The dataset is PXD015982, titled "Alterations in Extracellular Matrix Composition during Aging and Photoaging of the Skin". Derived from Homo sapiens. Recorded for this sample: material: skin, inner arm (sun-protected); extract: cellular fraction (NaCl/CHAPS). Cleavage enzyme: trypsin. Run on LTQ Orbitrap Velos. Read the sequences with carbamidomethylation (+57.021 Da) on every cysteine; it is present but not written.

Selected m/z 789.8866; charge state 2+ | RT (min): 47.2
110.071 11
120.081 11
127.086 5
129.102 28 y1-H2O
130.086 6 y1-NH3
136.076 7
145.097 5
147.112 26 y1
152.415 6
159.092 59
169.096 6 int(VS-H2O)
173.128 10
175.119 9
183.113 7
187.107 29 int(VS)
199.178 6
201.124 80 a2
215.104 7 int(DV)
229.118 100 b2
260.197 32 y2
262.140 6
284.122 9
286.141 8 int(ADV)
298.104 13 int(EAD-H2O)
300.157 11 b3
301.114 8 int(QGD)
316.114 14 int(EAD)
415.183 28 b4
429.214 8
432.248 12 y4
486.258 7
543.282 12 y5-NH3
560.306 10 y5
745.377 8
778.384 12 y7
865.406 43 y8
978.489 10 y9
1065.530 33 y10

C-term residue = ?
K, lysine.

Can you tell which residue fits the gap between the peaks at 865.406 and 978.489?
Observed difference: 113.083. Matching residue: leucine or isoleucine (L/I). Residue mass: 113.084.

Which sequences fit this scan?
{"VEADVSLSSMQGDLK": "confident, 99%"}

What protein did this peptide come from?
Protein AHNAK2 (AHNAK2, Q8IVF2), residues 863 to 877.